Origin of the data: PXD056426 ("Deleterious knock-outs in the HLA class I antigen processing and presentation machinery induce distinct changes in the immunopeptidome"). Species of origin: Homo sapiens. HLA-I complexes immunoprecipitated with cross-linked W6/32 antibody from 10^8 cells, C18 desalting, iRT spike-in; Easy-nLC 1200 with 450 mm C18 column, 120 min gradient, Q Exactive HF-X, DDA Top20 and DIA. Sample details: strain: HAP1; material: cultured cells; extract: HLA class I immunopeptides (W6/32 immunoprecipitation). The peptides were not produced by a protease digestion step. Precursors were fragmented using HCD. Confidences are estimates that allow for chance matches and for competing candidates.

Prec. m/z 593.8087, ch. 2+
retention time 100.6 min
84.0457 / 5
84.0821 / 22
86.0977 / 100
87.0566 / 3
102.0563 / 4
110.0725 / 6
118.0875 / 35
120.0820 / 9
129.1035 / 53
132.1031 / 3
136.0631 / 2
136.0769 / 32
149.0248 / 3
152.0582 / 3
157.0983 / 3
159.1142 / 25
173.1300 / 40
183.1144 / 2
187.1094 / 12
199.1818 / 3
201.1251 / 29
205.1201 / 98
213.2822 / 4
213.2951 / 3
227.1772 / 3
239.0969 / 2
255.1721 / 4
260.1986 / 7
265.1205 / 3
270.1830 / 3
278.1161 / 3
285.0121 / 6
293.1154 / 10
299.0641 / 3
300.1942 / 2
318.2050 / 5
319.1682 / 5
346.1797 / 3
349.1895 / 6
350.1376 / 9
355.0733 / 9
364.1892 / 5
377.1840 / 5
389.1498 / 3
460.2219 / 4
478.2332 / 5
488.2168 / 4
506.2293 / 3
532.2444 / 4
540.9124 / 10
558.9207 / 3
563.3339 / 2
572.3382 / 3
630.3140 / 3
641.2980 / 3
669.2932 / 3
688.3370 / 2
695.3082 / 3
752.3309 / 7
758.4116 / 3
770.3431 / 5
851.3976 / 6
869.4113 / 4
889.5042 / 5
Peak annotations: 118.0875 (y1 +V) | 205.1201 (y2 +S) | 318.2050 (y3 +I) | 201.1251 (b2 +SL) | 364.1892 (b3 +Y) | 770.3431 (b7) | 869.4113 (b8 +V) | 187.1094 (y2-18) | 300.1942 (y3-18) | 183.1144 (b2-18) | 346.1797 (b3-18) | 532.2444 (b5-18) | 695.3082 (b6-18) | 752.3309 (b7-18) | 851.3976 (b8-18) | 173.1300 (a2) | 129.1035 (internal GV-28) | 157.0983 (internal GV) | 265.1205 (internal YE-28) | 270.1830 (internal GVI) | 278.1161 (internal GYG) | 293.1154 (internal YE) | 350.1376 (internal YEG) | 377.1840 (internal GYGV) | 84.0457 (imm E-18) | 86.0977 (imm L/I) | 102.0563 (imm E) | 136.0769 (imm Y)
Peptide: SLYEGYGVISV
Reliability: 99%
Alternatives: nothing close
Modified residues: none; Formula: C55H83N11O18; Mass error: +9.3 ppm; Share of listed intensity explained: 72%; Protein: Cadherin-23 (CDH23, Q9H251); Protein positions: 613-623; Taxon: Homo sapiens; Neutral mass: 1185.603 Da; Residues the ladder does not order: S1-L2, E4-G7